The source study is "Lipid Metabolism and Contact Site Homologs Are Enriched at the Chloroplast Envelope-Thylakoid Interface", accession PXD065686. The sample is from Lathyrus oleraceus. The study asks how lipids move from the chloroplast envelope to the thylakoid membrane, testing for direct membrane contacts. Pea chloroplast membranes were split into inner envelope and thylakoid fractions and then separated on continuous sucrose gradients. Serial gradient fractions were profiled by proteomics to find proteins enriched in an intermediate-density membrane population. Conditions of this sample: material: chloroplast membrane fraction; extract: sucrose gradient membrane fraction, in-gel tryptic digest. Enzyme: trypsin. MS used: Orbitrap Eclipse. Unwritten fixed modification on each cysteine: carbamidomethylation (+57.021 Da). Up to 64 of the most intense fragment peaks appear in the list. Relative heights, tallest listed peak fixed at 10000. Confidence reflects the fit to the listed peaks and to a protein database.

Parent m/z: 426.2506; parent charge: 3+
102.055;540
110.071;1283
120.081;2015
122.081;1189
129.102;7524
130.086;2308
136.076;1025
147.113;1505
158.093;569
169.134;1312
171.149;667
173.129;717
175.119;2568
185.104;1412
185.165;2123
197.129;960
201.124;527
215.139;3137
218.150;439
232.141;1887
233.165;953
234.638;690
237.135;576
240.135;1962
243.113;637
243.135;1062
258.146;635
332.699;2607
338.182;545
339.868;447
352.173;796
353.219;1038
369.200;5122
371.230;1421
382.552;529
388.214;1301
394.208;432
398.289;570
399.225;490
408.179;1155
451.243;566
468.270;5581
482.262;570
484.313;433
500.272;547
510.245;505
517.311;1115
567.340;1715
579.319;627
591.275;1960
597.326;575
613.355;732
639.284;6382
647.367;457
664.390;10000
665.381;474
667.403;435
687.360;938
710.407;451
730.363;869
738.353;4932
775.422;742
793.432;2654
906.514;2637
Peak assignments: 175.119: y(1); 232.141: y(2); 369.200: y(3); 185.104: y(3)^2; 468.270: y(4); 234.638: y(4)^2; 567.340: y(5); 664.390: y(6); 332.699: y(6)^2; 793.432: y(7); 906.514: y(8); 243.135: b(2); 371.230: b(3); 484.313: b(4); 613.355: b(5); 710.407: b(6); 158.093: y(1)-NH3; 352.173: y(3)-NH3; 451.243: y(4)-NH3; 647.367: y(6)-NH3; 775.422: y(7)-H2O; 388.214: y(7)-H2O^2; 353.219: b(3)-H2O; 215.139: a(2); 169.134: int PV-CO; 197.129: int PV; 237.135: int VH; 240.135: int EK-H2O; 258.146: int EK; 500.272: int EKLE; 102.055: imm. E; 110.071: imm. H
Possible identities:
1. IEKLEPVVHGR [99%]
Modifications: none
Calculated mass: 1275.7299 Da
Mass error: +0.0 ppm
Bonds covered: 9 of 10
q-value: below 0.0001
Neutral mass: 1275.730 Da
Stretches of unproven order: I1-E2